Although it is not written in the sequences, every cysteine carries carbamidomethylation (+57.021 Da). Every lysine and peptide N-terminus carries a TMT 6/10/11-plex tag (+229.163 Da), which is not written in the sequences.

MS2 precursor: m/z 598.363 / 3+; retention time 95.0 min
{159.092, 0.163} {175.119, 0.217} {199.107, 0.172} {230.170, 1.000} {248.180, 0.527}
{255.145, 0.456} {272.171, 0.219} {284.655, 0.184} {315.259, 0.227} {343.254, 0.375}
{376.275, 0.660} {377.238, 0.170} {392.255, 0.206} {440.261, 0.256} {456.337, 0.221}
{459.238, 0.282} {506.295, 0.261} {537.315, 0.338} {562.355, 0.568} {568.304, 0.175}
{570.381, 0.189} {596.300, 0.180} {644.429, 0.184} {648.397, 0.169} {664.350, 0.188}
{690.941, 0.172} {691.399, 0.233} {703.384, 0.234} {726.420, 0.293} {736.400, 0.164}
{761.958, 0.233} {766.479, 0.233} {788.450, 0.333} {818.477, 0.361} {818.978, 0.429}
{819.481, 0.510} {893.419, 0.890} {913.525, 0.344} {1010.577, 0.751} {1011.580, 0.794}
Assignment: ILNGRPPLGFLNPR
Estimated confidence: 99%
Also possible: none found
Molecular formula: C80[13C]4H138N23[15N]O19
Share of listed intensity explained: 40%
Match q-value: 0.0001
Neutral mass: 1792.067 Da
Peaks accounted for: y1 = 175.119, y2 = 272.171, y6 = 703.384, y8 = 913.525, y9 = 1010.577, b1 = 343.254, b2 = 456.337, b3 = 570.381, b5^2 = 392.255, y2-NH3 = 255.145, b5-NH3 = 766.479, a1 = 315.259, intact tag = 230.170, y9 M+1 = 1011.580
Probable co-eluting peptide: FASENDLPEWK (3+), giving y1 = 376.275, y2 = 562.355, b4 = 664.350, y3 = 691.399, y4 = 788.450, b6 = 893.419

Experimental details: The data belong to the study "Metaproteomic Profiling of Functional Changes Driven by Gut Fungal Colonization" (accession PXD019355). Organism of origin: Mus musculus. Experimental condition: material: jejunal tissue. Enzyme used for proteolysis: trypsin. Mass spectrometer Orbitrap Fusion Lumos, fragmentation HCD.